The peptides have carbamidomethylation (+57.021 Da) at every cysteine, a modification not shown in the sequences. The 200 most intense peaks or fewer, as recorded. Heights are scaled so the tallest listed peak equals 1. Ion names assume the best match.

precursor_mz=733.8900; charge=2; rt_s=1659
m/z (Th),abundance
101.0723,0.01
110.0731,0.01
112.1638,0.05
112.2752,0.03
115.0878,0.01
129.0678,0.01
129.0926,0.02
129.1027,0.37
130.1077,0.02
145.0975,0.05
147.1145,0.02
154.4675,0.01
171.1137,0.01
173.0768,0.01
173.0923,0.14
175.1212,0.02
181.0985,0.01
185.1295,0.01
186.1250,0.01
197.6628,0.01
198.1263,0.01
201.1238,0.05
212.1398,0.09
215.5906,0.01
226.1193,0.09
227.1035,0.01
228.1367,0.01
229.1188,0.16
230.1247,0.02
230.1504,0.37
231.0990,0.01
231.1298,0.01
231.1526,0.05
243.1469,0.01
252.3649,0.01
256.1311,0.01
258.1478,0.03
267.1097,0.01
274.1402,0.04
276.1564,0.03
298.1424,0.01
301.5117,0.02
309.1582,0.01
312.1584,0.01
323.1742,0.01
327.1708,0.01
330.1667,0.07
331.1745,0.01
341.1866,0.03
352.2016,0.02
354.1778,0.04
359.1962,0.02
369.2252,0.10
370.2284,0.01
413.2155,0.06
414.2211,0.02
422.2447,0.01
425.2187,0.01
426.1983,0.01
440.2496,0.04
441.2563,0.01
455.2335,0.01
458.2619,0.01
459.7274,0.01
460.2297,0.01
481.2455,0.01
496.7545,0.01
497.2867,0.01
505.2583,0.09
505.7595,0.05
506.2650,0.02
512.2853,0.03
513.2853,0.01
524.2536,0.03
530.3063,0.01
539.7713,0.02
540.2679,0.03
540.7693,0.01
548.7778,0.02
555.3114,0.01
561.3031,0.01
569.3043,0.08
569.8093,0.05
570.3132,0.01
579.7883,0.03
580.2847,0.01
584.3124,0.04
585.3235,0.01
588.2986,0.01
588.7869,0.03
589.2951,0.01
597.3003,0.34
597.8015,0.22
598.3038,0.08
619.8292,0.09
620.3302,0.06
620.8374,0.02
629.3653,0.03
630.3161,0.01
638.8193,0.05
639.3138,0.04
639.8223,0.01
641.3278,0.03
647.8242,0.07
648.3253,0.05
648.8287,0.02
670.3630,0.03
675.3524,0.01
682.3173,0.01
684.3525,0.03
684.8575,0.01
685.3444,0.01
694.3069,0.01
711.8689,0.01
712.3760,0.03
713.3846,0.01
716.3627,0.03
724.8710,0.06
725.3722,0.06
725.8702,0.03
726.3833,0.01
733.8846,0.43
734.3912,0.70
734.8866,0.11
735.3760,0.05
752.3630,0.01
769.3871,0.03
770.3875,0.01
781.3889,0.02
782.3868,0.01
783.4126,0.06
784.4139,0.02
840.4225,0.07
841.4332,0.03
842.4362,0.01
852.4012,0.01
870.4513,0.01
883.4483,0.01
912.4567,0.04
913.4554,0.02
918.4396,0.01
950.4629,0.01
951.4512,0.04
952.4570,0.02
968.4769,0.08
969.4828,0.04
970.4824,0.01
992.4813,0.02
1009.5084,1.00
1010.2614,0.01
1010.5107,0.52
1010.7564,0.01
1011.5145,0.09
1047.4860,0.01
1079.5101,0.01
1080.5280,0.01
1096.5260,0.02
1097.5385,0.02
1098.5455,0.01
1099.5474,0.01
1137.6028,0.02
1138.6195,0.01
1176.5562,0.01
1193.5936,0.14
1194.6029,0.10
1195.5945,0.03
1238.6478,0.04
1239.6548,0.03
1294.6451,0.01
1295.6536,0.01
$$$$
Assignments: [(101.0723, "immonium Q"), (175.1212, "y1+"), (201.1238, "a2+"), (212.1398, "TK-H2O internal"), (226.1193, "QP internal"), (227.1035, "PE internal"), (229.1188, "b2+"), (230.1247, "b2+ iso1"), (230.1504, "TK internal"), (231.0990, "ET internal"), (231.1298, "b2+ iso2"), (231.1526, "TK internal iso1"), (298.1424, "PEA internal"), (312.1584, "b3-H2O+"), (323.1742, "QPP internal"), (330.1667, "b3+"), (352.2016, "y3-NH3+"), (359.1962, "ETK internal"), (369.2252, "y3+"), (370.2284, "y3+ iso1"), (426.1983, "PEAQ internal"), (440.2496, "b4-H2O+"), (441.2563, "b4-H2O+ iso1"), (458.2619, "b4+"), (497.2867, "y4+"), (505.2583, "y9++"), (505.7595, "y9++ iso1"), (506.2650, "y9++ iso2"), (555.3114, "b5+"), (569.3043, "y10++"), (569.8093, "y10++ iso1"), (570.3132, "y10++ iso2"), (584.3124, "y5+"), (619.8292, "y11++"), (620.3302, "y11++ iso1"), (620.8374, "y11++ iso2"), (684.3525, "b6+"), (712.3760, "y6+"), (713.3846, "y6+ iso1"), (733.8846, "parent++"), (734.3912, "parent++ iso1"), (734.8866, "parent++ iso2"), (783.4126, "y7+"), (784.4139, "y7+ iso1"), (883.4483, "b8+"), (912.4567, "y8+"), (913.4554, "y8+ iso1"), (992.4813, "y9-NH3+"), (1009.5084, "y9+"), (1010.5107, "y9+ iso1"), (1011.5145, "y9+ iso2"), (1080.5280, "b10-H2O+"), (1137.6028, "y10+"), (1238.6478, "y11+"), (1239.6548, "y11+ iso1")]
Putative peptide: VETKPEAQSQPPR
How sure: 90%
Modifications: none
Formula: C62H103N19O22
Calculated monoisotopic mass: 1465.7525 Da
Error: +8.8 ppm
Bond coverage: 10 of 12
Observed mass: 1465.765 Da

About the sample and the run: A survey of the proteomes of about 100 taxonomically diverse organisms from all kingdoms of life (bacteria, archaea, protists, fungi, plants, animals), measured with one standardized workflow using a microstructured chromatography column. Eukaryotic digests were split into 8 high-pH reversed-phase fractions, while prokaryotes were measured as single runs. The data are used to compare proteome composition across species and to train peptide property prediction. Recorded for this sample: organism: Gallus gallus; fraction: high-pH fraction 7. Digestion protease: trypsin. Fragment spectra were generated by HCD and measured on Q Exactive.